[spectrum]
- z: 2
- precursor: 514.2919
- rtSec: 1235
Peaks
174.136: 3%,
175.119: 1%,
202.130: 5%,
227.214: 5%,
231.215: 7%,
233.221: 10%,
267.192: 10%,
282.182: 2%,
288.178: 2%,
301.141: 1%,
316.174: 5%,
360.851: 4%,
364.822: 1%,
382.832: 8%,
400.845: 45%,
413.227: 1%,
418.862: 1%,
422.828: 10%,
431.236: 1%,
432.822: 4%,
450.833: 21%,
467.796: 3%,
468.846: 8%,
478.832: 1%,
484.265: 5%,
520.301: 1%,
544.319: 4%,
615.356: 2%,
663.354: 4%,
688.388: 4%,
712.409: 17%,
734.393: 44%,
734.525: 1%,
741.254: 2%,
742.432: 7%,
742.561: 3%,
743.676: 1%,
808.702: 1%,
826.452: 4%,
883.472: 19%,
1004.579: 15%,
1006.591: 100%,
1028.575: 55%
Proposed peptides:
- [iTRAQ4plex]-GNPALAQGR	0.90
Matched intensity: 11%
Bond coverage: 6 of 8
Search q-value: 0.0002
Observed mass: 1026.569 Da
Stretches of unproven order: A6-G8
Fragment annotation: a1 at 174.136, y1 at 175.119, b1 at 202.130, a2 at 288.178, b2 at 316.174, b3 at 413.227, y4 at 431.236, b4 at 484.265, y5 at 544.319, y6 at 615.356, y7 at 712.409, y8 at 826.452

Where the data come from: Taxon: Neisseria gonorrhoeae. Recorded for this sample: material: cells; medium: GC agar; time: 20 h growth; extract: whole-cell lysate, tryptic peptides; itraq channels: reference strain ATCC 49226 (114) and three cephalosporin-resistant clinical isolates (115, 116, 117). Protease for the digest: trypsin. Instrument of acquisition: Q Exactive.